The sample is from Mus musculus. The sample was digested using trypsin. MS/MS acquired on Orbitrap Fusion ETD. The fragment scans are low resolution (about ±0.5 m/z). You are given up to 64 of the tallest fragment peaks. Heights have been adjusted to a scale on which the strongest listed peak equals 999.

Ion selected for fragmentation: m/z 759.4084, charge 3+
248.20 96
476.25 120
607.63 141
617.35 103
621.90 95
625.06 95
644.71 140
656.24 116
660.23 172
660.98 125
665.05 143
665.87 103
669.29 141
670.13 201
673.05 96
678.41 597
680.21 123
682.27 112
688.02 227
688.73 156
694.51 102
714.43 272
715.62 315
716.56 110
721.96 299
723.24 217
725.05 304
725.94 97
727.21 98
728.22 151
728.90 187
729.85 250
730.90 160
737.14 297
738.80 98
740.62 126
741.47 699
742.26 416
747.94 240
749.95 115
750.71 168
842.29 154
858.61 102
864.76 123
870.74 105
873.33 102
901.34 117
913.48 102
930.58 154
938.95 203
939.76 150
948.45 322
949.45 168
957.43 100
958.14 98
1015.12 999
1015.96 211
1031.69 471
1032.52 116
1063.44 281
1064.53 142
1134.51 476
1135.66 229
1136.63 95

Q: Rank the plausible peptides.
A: ITGKNQVTATKADGSTQVIDTK
Confidence: 99%

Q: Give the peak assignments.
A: y2 = 248.20 | y4 = 476.25 | y9 = 948.45 | y10 = 1063.44 | y11 = 1134.51 | y18++ = 938.95 | y20++ = 1031.69 | y21+++ = 721.96 | b7 = 741.47 | b9 = 913.48 | b12++ = 607.63 | b13++ = 665.05 | b15++ = 737.14 | b19++ = 957.43 | b20++ = 1015.12 | y9 13C = 949.45 | y10 13C = 1064.53 | y11 13C = 1135.66